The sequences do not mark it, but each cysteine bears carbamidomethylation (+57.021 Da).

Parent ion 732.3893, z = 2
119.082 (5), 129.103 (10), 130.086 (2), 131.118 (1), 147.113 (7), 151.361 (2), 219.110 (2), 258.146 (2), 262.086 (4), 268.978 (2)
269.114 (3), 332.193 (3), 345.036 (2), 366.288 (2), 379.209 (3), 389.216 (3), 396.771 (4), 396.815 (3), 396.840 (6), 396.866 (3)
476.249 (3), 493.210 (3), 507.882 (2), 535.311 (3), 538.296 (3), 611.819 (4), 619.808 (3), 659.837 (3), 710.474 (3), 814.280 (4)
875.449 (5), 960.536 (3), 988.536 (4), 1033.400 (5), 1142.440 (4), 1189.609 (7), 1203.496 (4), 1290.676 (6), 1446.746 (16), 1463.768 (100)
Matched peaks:
- y1, 147.113
- y3, 332.193
- y4, 389.216
- y5, 476.249
- y11(2+), 611.819
- b3, 379.209
- b4, 535.311
- b7, 875.449
- b8, 988.536
- b11, 1189.609
- y1-H2O, 129.103
- y1-NH3, 130.086
- y2-NH3, 258.146
- a8, 960.536
- parent, 1463.768
Peptide call: LQHRPNELSGGQK
Reliability: 0.99
Alternative assignments: -
Monoisotopic mass: 1462.7641 Da | Matched intensity: 63% | Protein: ABC transporter ATP-binding protein (FUT82_12190, A0A0B7GUL2) | Position in protein: 137-149 | Neutral mass: 1462.764 Da

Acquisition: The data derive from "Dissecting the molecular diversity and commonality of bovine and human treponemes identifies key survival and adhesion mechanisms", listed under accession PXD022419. Sample details: organism: Treponema phagedenis; material: cell pellet. Digestion enzyme: trypsin. Instrument used: Q Exactive.